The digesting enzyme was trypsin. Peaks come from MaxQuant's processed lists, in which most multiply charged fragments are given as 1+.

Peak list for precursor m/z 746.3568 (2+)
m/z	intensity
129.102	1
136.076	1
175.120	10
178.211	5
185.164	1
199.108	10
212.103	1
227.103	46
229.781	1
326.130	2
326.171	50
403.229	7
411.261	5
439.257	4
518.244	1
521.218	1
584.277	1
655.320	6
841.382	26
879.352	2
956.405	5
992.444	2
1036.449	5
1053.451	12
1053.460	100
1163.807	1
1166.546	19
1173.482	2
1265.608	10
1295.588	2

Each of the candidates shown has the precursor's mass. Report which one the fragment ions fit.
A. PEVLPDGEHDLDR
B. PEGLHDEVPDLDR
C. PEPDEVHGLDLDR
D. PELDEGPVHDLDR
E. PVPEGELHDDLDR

Result: A, PEVLPDGEHDLDR.

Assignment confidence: near certain
Peak annotations: 175.120 [y1] | 199.108 [a2] | 227.103 [b2] | 326.171 [b3] | 403.229 [y3] | 411.261 [a4] | 439.257 [b4] | 655.320 [y5] | 841.382 [y7] | 956.405 [y8] | 1053.460 [y9] | 1166.546 [y10] | 1265.608 [y11]